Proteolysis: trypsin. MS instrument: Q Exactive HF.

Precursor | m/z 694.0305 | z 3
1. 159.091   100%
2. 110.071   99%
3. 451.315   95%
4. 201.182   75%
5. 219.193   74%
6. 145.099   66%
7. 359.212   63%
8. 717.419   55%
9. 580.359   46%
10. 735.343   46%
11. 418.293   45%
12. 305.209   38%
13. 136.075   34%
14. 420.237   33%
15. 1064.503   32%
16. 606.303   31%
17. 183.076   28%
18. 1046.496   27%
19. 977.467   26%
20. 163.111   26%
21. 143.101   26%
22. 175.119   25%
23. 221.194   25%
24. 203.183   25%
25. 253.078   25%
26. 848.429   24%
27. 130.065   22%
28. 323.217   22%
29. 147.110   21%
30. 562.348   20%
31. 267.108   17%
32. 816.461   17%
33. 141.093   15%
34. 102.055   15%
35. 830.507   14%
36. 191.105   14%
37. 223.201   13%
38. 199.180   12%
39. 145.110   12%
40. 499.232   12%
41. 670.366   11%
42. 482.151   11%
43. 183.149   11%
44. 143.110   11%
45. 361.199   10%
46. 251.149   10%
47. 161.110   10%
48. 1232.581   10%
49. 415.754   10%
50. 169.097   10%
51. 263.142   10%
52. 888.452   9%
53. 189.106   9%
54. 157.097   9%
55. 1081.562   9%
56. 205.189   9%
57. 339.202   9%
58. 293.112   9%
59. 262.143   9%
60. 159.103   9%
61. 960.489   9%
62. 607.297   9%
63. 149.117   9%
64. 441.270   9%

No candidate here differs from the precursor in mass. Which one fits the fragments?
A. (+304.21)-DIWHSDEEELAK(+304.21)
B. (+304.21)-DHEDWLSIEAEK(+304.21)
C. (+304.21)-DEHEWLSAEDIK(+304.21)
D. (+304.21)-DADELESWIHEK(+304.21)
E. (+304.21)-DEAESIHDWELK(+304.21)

The answer is (+304.21)-DADELESWIHEK(+304.21), option D. Matched fragment ions of the b and y series: 2 for A, 3 for B, 2 for C, 12 for D and 2 for E.

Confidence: very strong, 99%
Fragment annotation: 102.055 (E immonium); 110.071 (H immonium); 159.091 (W immonium); 251.149 (int(IH)); 267.108 (int(HE)); 305.209 (whole tag); 359.212 (y3^2+); 415.754 (y4^2+); 420.237 (b1); 451.315 (y1); 562.348 (y2-H2O); 580.359 (y2); 606.303 (b3); 717.419 (y3); 735.343 (b4); 830.507 (y4); 848.429 (b5); 977.467 (b6); 1046.496 (b7-H2O); 1064.503 (b7); 1232.581 (b8-H2O)